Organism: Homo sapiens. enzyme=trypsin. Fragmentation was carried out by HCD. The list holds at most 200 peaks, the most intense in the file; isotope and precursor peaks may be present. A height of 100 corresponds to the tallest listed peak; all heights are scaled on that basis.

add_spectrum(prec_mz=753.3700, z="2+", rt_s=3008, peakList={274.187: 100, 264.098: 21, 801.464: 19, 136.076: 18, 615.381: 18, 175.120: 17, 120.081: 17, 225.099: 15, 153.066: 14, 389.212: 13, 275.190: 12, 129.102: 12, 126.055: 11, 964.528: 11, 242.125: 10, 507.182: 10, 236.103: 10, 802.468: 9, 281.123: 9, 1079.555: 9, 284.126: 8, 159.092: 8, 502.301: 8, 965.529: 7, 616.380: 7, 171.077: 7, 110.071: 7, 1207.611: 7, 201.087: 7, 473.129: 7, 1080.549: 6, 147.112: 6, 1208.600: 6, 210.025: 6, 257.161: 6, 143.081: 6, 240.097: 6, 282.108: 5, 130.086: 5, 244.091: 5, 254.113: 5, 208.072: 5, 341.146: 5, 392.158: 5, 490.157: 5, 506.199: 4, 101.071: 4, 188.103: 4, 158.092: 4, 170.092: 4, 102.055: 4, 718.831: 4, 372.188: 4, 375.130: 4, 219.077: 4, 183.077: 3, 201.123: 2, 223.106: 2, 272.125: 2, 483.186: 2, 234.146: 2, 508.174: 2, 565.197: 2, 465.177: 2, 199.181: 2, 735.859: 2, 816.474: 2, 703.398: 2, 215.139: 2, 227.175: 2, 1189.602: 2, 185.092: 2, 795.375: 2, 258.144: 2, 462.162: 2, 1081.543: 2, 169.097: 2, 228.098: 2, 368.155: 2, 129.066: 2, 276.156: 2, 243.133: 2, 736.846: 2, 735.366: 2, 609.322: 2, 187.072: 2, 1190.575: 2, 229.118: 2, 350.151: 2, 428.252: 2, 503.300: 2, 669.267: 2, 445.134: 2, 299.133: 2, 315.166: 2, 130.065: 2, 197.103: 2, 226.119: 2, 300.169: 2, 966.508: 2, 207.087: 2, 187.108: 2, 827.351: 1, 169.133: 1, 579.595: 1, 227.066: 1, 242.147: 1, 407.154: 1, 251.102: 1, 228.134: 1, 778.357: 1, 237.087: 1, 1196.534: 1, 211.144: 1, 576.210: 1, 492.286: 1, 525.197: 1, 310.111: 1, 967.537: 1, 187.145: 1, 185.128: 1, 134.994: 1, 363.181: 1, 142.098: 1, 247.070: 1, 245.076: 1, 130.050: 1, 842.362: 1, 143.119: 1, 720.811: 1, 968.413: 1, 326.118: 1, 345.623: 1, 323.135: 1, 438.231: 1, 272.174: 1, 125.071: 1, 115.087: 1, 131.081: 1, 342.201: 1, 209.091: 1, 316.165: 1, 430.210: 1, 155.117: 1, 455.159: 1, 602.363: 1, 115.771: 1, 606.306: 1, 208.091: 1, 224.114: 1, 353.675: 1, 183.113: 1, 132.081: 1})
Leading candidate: [Acetyl]-QQQDYWLIDVR
Match probability: 99%
Mods: acetylation on the N-terminus
Chemical formula: C68H100N18O21
Theoretical neutral mass: 1504.7310 Da
Protein match: Aminopeptidase N (ANPEP, P15144)
Taxon: Homo sapiens
Measured neutral mass: 1504.725 Da
Order not shown by the fragments: none
What each peak is: 175.120 [y1]; 274.187 [y2]; 389.212 [y3]; 502.301 [y4]; 615.381 [y5]; 801.464 [y6]; 964.528 [y7]; 1079.555 [y8]; 1207.611 [y9]; 171.077 [b1]; 299.133 [b2]; 158.092 [y1-NH3]; 257.161 [y2-NH3]; 372.188 [y3-NH3]; 1189.602 [y9-H2O]; 1190.575 [y9-NH3]; 281.123 [b2-H2O]; 282.108 [b2-NH3]; 525.197 [b4-NH3]; 143.081 [a1]; 199.181 [internal LI-CO]; 201.123 [internal ID-CO]; 227.175 [internal LI]; 229.118 [internal ID]; 244.091 [internal QD]; 272.174 [internal WL-CO]; 300.169 [internal WL]; 342.201 [internal LID]; 350.151 [internal YW]; 407.154 [internal QDY]; 465.177 [internal DYW]; 101.071 [Imm-Q]; 136.076 [Imm-Y]; 159.092 [Imm-W]; 275.190 [y2 13C]; 503.300 [y4 13C]; 616.380 [y5 13C]; 802.468 [y6 13C]; 965.529 [y7 13C]